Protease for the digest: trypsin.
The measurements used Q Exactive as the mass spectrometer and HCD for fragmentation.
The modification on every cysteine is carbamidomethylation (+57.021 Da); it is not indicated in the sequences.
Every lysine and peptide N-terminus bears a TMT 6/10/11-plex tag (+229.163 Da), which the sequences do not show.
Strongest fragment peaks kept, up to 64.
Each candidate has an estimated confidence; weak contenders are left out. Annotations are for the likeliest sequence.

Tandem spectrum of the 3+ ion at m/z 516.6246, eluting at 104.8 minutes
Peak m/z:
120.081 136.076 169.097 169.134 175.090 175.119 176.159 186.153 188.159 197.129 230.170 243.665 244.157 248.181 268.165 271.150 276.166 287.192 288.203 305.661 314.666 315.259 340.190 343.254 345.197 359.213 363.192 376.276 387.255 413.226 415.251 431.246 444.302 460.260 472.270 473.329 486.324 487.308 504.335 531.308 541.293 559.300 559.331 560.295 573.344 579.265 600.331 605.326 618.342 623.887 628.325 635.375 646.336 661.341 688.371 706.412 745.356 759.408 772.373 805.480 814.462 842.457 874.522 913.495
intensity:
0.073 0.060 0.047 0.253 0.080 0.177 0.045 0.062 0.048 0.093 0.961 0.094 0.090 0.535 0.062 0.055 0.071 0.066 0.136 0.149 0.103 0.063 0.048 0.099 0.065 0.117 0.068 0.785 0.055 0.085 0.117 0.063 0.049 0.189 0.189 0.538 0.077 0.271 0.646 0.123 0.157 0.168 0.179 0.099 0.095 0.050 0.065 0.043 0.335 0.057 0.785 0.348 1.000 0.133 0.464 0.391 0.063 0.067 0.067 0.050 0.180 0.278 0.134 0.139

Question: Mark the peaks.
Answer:
ion	m/z
int. PV-CO	169.13
int. PV	197.13
tag ion	230.17
y2-NH3++	244.16
int. PVA	268.17
b1+	287.19
y4-NH3++	345.20
y1+	376.28
a2+	387.26
b2+	415.25
b3+	472.27
y2-H2O+	486.32
y2-NH3+	487.31
y2+	504.34
a4+	531.31
b4-H2O+	541.29
b4+	559.30
a5+	618.34
b5-H2O+	628.33
y3+	635.38
b5+	646.34
y4+	706.41
y5+	805.48
a7+	814.46
b7+	842.46
b8+	913.50

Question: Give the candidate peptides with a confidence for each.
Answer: GQGSSPVAMQK, very strong, 99%

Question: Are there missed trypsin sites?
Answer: No missed sites.

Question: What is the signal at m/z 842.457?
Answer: The ion b7+ gives the peak at m/z 842.457; it corresponds to the first 7 residues (GQGSSPV), charge 1+.

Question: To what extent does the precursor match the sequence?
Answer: Taking 516.6254 as the calculated m/z, the error equals -1.5 ppm.

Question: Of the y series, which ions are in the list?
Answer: y1, y2, y3, y4 and y5.